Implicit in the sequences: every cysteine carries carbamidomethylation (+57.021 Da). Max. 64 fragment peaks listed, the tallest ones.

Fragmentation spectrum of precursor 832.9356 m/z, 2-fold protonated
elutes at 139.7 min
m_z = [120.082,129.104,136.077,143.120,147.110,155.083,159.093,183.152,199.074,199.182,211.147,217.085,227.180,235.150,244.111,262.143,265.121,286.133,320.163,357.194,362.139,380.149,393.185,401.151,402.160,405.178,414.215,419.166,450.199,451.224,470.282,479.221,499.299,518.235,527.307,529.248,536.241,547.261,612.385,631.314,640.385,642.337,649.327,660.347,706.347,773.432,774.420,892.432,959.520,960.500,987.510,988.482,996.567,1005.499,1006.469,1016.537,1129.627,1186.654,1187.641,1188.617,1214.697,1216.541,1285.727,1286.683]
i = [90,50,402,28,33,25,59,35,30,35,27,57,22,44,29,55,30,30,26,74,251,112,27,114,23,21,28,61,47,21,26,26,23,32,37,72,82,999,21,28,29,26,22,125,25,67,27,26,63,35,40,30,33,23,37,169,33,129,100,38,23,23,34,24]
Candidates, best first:
1. DTYVGIGWLIPGMDK, probability 0.99
PTMs: none; Theoretical neutral mass: 1663.8280 Da; Share of listed intensity explained: 79%; Backbone bonds with an ion: 11 of 14; Protein match: Peptidyl-prolyl cis-trans isomerase FKBP9 (FKBP9, O95302); Precursor neutral mass: 1663.857 Da; Specificity: one end was not made by the enzyme; Residues whose order the peaks leave open: D1-T2, P11-G12, D14-K15
Peak labels:
  262.143 y(2)
  393.185 y(3)
  547.261 y(5)
  660.347 y(6)
  773.432 y(7)
  959.520 y(8)
  1016.537 y(9)
  1129.627 y(10)
  1186.654 y(11)
  217.085 b(2)
  380.149 b(3)
  479.221 b(4)
  536.241 b(5)
  649.327 b(6)
  706.347 b(7)
  892.432 b(8)
  129.104 y(1)-H2O
  529.248 y(5)-H2O
  642.337 y(6)-H2O
  199.074 b(2)-H2O
  362.139 b(3)-H2O
  518.235 b(5)-H2O
  631.314 b(6)-H2O
  987.510 b(9)-H2O
  451.224 a(4)
  155.083 internal PG
  183.152 internal IP-CO
  199.182 internal LI-CO
  211.147 internal IP
  227.180 internal LI
  244.111 internal GW
  265.121 internal TY
  320.163 internal YVG
  357.194 internal IGW
  401.151 internal PGMD
  414.215 internal GIGW
  470.282 internal IGWL
  136.077 imm(Y)
  159.093 imm(W)

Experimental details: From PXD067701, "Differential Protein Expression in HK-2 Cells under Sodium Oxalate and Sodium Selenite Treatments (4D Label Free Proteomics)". This one is from Homo sapiens. The sample: strain: HK-2; material: cells; treatment: sodium oxalate. The proteins were cleaved with trypsin. Instrument: Q Exactive (fragmentation by HCD).